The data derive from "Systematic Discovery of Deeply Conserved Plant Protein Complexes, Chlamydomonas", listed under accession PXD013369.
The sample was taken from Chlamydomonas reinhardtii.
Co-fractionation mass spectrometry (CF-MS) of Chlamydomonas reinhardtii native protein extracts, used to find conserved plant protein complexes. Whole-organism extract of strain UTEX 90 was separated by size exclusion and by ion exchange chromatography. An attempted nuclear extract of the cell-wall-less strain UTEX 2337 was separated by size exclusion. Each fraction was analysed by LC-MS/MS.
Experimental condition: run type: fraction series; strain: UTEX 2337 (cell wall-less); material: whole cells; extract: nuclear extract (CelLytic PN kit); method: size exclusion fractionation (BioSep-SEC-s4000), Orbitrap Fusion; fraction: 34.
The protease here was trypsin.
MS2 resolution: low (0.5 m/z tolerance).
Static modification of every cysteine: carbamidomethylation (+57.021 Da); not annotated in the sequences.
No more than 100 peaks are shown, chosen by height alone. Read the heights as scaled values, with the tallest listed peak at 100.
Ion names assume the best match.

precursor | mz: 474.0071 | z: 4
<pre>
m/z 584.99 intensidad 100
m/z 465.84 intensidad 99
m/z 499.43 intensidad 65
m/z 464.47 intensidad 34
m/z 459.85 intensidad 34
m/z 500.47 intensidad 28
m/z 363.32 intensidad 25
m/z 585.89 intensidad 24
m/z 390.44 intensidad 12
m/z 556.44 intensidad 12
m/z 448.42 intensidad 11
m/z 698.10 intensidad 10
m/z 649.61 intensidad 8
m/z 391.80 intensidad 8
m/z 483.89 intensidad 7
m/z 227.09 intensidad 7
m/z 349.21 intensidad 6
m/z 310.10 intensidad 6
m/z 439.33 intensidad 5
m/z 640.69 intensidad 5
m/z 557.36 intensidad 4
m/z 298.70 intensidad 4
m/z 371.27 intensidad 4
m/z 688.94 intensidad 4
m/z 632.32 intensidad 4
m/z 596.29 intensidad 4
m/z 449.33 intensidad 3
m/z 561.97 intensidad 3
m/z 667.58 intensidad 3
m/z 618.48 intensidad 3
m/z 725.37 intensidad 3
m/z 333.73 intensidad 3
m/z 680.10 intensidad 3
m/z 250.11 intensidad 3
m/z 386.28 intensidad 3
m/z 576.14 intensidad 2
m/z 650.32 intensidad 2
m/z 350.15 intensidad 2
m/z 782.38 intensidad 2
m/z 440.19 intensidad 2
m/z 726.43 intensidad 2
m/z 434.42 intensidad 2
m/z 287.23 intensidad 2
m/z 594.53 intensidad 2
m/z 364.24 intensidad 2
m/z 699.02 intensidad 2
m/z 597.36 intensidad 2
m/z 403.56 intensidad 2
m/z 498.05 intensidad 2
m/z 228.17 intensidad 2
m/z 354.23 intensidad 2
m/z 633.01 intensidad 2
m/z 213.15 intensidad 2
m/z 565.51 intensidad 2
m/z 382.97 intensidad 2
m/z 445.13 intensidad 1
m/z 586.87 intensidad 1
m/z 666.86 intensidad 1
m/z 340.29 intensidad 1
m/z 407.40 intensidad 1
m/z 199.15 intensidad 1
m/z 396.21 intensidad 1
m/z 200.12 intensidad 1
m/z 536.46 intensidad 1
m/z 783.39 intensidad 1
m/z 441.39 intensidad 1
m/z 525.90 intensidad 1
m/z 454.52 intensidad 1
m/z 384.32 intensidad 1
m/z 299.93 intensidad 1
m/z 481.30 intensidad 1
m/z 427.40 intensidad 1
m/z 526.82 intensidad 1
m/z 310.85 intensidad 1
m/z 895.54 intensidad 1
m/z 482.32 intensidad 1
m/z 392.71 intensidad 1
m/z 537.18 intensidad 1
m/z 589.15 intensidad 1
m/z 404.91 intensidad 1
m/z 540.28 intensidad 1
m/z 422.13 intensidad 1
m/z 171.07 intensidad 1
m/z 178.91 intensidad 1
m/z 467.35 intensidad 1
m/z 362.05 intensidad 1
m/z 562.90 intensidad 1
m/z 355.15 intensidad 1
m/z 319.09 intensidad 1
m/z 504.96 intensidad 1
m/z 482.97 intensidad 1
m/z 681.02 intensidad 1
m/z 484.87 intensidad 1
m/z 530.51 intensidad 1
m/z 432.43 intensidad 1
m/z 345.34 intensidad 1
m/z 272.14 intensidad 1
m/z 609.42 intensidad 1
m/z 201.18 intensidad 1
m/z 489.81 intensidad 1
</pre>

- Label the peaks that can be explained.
  464.47 (y8 2+), 556.44 (y10 2+), 584.99 (y11 2+), 390.44 (y11 3+), 649.61 (y12 2+), 698.10 (y13 2+), 465.84 (y13 3+), 287.23 (b3), 499.43 (b5), 596.29 (b6), 298.70 (b6 2+), 725.37 (b7), 363.32 (b7 2+), 782.38 (b8), 391.80 (b8 2+), 448.42 (b9 2+), 483.89 (b10 2+), 459.85 (y13-H2O 3+), 500.47 (b5 13C), 597.36 (b6 13C), 783.39 (b8 13C)

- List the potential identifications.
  {"KASPDPEGLAPLLEGSRR": "almost certain, 99%"}

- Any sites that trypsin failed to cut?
  2 left uncut: after K1 and R17.

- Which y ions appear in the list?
  y8, y10, y11, y12 and y13.